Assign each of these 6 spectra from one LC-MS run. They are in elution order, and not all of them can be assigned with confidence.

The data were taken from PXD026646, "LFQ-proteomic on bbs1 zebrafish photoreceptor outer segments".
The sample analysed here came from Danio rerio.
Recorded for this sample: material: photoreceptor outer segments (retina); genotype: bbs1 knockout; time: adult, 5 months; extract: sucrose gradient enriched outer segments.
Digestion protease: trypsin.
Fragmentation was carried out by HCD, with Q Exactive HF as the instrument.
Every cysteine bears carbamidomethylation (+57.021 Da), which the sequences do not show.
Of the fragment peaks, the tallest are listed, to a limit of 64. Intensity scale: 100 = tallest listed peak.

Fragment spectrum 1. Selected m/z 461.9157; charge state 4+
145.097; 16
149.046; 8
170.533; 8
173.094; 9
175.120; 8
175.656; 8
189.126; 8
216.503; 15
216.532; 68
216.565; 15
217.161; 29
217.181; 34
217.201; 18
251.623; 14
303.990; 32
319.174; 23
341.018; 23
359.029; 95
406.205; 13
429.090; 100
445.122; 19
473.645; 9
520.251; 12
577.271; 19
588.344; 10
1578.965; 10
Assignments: nothing assigned
Putative IDs: none found

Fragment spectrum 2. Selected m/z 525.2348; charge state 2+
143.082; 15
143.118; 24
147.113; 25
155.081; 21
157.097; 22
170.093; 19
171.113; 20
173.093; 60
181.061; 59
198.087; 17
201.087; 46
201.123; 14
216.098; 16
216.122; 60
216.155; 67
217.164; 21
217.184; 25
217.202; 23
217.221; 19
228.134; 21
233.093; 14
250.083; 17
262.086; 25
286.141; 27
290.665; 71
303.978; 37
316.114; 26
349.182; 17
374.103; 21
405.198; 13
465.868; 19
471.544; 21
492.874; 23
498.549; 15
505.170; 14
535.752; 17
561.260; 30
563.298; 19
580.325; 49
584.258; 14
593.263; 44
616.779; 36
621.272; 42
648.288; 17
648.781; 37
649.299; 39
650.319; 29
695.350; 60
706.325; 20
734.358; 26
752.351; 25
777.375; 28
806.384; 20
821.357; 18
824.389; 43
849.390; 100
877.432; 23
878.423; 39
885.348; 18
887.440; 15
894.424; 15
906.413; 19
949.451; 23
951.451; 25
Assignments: y1 = 147.113, y3 = 405.198, y5 = 621.272, y6 = 734.358, y7 = 849.390, b2 = 201.087, b3 = 316.114, b8-H2O = 885.348, a2 = 173.093
Putative IDs:
1. AEDLTDEEK - 75%
2. something else - 25%
Further peaks fit a co-eluting peptide: NM[+15.9949]QDM[+15.9949]VEDYRNK, 3+, precursor 525.56. Ions: b2 = 262.086, b4 = 505.170, y4 = 580.325, y5 = 695.350, y6 = 824.389

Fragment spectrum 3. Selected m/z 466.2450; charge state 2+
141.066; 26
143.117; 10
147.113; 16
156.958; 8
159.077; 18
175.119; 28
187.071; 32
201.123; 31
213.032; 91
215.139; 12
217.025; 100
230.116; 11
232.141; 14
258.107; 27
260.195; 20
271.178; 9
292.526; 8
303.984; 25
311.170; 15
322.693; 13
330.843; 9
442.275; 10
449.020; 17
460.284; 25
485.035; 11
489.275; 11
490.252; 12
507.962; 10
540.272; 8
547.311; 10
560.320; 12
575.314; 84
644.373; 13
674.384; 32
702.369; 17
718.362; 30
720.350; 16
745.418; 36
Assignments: y1 = 175.119, y4 = 460.284, y5 = 575.314, y6 = 674.384, y7 = 745.418, b2 = 187.071, b3 = 258.107, y4-H2O = 442.275, a2 = 159.077, a3 = 230.116
Putative IDs:
1. ADAVDSVVR - 90%
Protein's organism: Danio rerio | Order not fixed by the main ion series: A1-D2, S6-V8

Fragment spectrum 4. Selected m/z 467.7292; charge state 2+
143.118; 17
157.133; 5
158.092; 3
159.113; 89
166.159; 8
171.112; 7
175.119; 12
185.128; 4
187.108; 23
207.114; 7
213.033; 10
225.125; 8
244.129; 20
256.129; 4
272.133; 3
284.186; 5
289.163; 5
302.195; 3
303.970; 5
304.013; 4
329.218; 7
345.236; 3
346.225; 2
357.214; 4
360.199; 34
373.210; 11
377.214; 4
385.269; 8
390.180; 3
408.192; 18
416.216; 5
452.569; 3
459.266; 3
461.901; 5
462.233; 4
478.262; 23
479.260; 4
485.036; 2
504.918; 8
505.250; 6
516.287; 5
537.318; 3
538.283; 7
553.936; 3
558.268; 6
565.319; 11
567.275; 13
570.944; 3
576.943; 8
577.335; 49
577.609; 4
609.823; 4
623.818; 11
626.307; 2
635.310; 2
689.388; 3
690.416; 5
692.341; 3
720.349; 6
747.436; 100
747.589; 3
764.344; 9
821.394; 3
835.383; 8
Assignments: y3 = 373.210, y5 = 635.310, y6 = 764.344, y7 = 835.383, b2 = 171.112, a2 = 143.118
Putative IDs:
1. VAEFDPEK - 55%
2. something else - 45%

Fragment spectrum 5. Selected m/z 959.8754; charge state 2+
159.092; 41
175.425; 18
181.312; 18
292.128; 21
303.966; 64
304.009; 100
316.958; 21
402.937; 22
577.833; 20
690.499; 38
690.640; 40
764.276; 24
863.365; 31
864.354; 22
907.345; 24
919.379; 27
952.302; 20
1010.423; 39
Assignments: y2 = 292.128, b6 = 764.276, b7 = 863.365, b8 = 1010.423, b15++ = 907.345, imm W = 159.092
Putative IDs:
1. RM[+15.9949]DTEDVFDDGSENWS - 85%
2. something else - 15%
Protein's organism: Danio rerio | Order not fixed by the main ion series: R1-D6, D9-N14

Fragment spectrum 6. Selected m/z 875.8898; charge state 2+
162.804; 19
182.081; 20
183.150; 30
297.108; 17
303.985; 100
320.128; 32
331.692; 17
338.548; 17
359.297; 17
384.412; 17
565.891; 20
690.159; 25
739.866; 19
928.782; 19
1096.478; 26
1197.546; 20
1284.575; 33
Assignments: y9 = 1197.546, y10 = 1284.575, b3 = 320.128
Putative IDs:
1. ATM[+15.9949]FSTETYM[+15.9949]VFYK - 60%
2. something else - 40%